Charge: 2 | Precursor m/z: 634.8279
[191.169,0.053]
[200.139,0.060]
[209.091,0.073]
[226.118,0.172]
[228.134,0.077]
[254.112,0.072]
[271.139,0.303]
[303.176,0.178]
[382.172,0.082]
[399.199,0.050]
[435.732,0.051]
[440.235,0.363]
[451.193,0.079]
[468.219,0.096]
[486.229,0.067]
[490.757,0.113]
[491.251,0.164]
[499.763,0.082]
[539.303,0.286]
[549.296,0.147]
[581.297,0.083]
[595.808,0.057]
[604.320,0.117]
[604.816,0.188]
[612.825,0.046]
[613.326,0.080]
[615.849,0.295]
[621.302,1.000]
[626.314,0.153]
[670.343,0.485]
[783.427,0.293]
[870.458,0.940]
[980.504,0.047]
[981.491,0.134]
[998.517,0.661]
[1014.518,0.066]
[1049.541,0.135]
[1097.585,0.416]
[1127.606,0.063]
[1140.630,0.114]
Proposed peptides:
1) [Carbamyl]-QVQSLMVHQR (99%)
Theoretical neutral mass: 1267.6455 Da | Intensity explained: 68% | Source protein: SWI/SNF-related matrix-associated actin-dependent regulator of chromatin subfamily E member 1 (SMARCE1, Q969G3) | Stretches of unproven order: Q9-R10
Explained peaks: int VQ-CO = 200.139, int VQ = 228.134, b2-NH3 = 254.112, b2 = 271.139, y2 = 303.176, b3-NH3 = 382.172, b3 = 399.199, y7++ = 435.732, y3 = 440.235, b4-H2O = 468.219, b4 = 486.229, y8-H2O++ = 490.757, y8-NH3++ = 491.251, y8++ = 499.763, y4 = 539.303, y9++ = 549.296, b5-H2O = 581.297, parent-NH3++ = 626.314, y5 = 670.343, y6 = 783.427, y7 = 870.458, y8-H2O = 980.504, y8-NH3 = 981.491, y8 = 998.517, y9 = 1097.585

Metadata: Taxon: Homo sapiens. Experimental condition: strain: BT-474; material: cultured breast cancer cells; extract: full proteome, hydrophilic strong anion exchange fractionation; fraction: 1. Digest: trypsin. Fragment ions were generated by HCD.